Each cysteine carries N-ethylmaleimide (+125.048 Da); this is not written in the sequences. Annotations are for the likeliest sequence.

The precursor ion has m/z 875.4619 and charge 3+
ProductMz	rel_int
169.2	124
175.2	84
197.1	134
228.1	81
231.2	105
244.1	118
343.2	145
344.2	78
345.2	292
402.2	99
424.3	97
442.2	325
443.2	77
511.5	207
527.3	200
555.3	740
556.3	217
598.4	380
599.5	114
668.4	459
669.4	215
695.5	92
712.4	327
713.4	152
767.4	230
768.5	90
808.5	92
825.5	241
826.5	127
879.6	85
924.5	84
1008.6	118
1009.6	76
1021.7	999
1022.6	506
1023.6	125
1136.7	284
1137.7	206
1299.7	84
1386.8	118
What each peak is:
mz,ion
175.2,y1
402.2,y3
598.4,y5
712.4,y6
825.5,y7
924.5,y8
1021.7,y9
511.5,y9++
1136.7,y10
1299.7,y11
1386.8,y12
231.2,b2
345.2,b3
442.2,b4
555.3,b5
668.4,b6
767.4,b7
695.5,y6-NH3
527.3,a5
443.2,b4 iso1
556.3,b5 iso1
599.5,y5 iso1
669.4,b6 iso1
713.4,y6 iso1
768.5,b7 iso1
826.5,y7 iso1
1022.6,y9 iso1
1137.7,y10 iso1
Assignment: (+26.02)-FGNPLLVQDVESYDPVLNPVLNR 0.90
Mods: an acetaldehyde adduct on the N-terminus
Calculated mass: 2623.3646 Da
Precursor mass error: -0.3 ppm
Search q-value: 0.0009
Stretches of unproven order: F1-G2, Q8-E11, P19-V20, L21-N22

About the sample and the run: Species listed for the study: Homo sapiens and Mus musculus. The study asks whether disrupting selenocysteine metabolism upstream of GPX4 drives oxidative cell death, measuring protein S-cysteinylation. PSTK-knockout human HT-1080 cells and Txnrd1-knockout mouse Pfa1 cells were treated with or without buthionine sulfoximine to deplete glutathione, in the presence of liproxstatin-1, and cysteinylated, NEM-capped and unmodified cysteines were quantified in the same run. Sample conditions: extract: in-gel tryptic digest. Digestion enzyme: trypsin. Fragmentation was carried out by HCD, with Orbitrap Fusion Lumos as the instrument. The fragment scans are low resolution (about ±0.5 m/z).